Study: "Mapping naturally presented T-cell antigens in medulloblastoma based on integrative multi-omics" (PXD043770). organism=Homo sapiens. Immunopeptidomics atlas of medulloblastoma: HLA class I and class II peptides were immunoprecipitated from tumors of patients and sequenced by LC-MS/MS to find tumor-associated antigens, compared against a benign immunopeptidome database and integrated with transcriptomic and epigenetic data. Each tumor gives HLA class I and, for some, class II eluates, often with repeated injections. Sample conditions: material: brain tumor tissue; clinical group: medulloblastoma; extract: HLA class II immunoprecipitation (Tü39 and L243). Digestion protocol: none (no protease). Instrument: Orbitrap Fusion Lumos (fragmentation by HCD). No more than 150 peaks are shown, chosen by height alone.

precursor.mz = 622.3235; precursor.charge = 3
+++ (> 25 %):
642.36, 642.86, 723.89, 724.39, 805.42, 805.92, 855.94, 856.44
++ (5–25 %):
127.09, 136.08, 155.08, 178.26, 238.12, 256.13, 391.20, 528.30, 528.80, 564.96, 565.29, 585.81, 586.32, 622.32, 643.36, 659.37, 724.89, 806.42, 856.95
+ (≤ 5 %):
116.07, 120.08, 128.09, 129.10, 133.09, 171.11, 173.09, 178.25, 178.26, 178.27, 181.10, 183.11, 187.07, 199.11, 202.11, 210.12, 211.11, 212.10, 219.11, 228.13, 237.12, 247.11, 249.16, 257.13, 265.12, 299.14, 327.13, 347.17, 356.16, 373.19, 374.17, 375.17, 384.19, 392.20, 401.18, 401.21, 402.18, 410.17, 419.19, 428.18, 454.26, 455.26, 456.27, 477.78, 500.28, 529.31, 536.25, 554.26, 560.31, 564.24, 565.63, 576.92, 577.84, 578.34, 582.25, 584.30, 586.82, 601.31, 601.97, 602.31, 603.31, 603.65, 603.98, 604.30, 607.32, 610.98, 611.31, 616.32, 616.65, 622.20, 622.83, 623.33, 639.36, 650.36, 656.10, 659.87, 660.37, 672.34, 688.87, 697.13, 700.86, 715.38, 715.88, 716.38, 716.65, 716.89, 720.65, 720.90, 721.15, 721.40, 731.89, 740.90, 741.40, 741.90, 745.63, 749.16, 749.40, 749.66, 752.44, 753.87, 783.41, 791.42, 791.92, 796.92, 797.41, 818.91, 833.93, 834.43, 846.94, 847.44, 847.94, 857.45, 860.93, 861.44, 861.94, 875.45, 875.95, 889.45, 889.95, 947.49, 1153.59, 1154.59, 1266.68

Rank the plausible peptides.
GPTYYIDTNALRVPRE
Estimated probability: 99%

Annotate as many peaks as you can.
127.09 a2 | 128.09 a2+i | 136.08 imm. Y | 155.08 b2 | 171.11 int PT-CO | 181.10 int PT-H2O | 199.11 int PT | 228.13 a3 | 237.12 int TY-CO | 238.12 b3-H2O | 247.11 int TY-H2O | 256.13 b3 | 257.13 b3+i | 265.12 int TY | 299.14 int YY-CO | 327.13 int YY | 384.19 y3-NH3 | 391.20 a4 | 392.20 a4+i | 401.18 b4-H2O | 401.21 y3 | 402.18 b4-H2O+i | 410.17 int TYY-H2O | 419.19 b4 | 428.18 int TYY | 477.78 y8^2 | 500.28 y4 | 528.30 y9^2 | 528.80 y9^2+i | 529.31 y9^2+2i | 554.26 a5 | 564.24 b5-H2O | 582.25 b5 | 585.81 y10^2 | 586.32 y10^2+i | 586.82 y10^2+2i | 603.31 y15^3 | 603.65 y15^3+i | 603.98 y15^3+2i | 616.32 precursor-H2O^3 | 616.65 precursor-NH3^3 | 639.36 y5-NH3 | 642.36 y11^2 | 642.86 y11^2+i | 643.36 y11^2+2i | 723.89 y12^2 | 724.39 y12^2+i | 724.89 y12^2+2i | 752.44 y6-NH3 | 805.42 y13^2 | 805.92 y13^2+i | 806.42 y13^2+2i | 846.94 y14-H2O^2 | 847.44 y14-H2O^2+i | 847.94 y14-H2O^2+2i | 855.94 y14^2 | 856.44 y14^2+i | 856.95 y14^2+2i | 857.45 y14^2+3i | 1153.59 y10-NH3 | 1154.59 y10-NH3+i | 1266.68 y11-NH3